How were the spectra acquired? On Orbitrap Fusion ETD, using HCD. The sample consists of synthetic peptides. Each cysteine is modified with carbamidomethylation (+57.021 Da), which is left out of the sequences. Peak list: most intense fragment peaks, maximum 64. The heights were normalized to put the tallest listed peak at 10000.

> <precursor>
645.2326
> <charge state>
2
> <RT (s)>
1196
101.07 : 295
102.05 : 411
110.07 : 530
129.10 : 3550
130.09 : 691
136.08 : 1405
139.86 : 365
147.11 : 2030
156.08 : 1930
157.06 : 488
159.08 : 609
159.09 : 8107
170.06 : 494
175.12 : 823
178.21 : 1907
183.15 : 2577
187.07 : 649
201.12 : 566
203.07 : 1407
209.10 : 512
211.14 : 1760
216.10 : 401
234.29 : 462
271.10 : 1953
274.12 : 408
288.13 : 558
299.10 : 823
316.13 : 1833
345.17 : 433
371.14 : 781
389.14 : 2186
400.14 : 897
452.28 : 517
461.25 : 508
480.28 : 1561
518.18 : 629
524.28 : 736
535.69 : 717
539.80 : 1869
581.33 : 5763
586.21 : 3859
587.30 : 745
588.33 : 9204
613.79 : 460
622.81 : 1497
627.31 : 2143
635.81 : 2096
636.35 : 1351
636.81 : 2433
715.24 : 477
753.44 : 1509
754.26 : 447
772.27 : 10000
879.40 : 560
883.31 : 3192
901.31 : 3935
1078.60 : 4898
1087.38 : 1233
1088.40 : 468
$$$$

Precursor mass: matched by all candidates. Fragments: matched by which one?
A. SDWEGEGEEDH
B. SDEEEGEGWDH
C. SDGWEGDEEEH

Choice A, SDWEGEGEEDH. Compare the matched b and y ions: 11 for A, 4 for B and 4 for C.

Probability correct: 99%
Fragment annotation: 772.27 y_7 | 159.09 imm. W | 901.31 y_8 | 586.21 y_5 | 883.31 y_8-H2O | 389.14 b_3 | 271.10 y_2 | 156.08 y_1 | 203.07 b_2 | 1087.38 y_9 | 400.14 y_3 | 371.14 b_3-H2O | 518.18 b_4 | 110.07 imm. H | 715.24 y_6 | 754.26 y_7-H2O | 102.05 imm. E